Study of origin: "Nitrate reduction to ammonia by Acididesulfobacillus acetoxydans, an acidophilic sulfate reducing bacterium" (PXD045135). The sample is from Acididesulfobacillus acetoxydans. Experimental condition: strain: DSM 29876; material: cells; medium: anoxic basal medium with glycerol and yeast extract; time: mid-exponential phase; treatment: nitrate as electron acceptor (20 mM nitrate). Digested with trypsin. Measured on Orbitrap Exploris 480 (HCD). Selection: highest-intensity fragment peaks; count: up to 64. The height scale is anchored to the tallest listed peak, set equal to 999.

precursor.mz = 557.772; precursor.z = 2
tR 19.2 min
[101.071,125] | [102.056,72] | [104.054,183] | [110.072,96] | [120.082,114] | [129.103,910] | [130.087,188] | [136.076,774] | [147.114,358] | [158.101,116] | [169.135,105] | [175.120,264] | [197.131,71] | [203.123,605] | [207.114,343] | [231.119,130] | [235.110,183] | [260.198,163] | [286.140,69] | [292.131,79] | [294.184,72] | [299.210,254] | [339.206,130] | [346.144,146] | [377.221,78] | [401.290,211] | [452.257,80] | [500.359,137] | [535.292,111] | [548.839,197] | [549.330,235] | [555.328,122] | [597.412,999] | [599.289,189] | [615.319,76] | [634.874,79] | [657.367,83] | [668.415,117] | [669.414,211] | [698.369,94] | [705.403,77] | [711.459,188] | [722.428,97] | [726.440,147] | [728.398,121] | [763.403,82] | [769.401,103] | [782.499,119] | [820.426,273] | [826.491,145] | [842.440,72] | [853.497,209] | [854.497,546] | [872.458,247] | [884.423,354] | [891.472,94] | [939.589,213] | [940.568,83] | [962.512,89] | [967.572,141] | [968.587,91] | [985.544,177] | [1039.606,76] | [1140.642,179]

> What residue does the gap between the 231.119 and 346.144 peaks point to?
A difference of 115.025 is observed; it matches aspartate (D), residue mass 115.027.

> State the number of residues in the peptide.
It contains 10 residues.

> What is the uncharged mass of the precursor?
1113.529 Da, from (m/z − 1.00728) × 2.

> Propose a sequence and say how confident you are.
MVDAVSAM[Oxidation]FK - 99%

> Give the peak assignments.
147.11,y1
294.18,y2
599.29,y5
698.37,y6
769.40,y7
884.42,y8
231.12,b2
346.14,b3
129.10,y1-H2O
130.09,y1-NH3
377.22,y3-CH4SO
535.29,y5-CH4SO
820.43,y8-CH4SO
203.12,a2
104.05,M immonium
120.08,F immonium
Looks chimeric with: YAGLKTEQANPVILR (3+), giving y1 175.12, b2 235.11, b3 292.13, y3 401.29, y4 500.36, y5 597.41, y6 711.46, b7 763.40, y7 782.50, y10 1140.64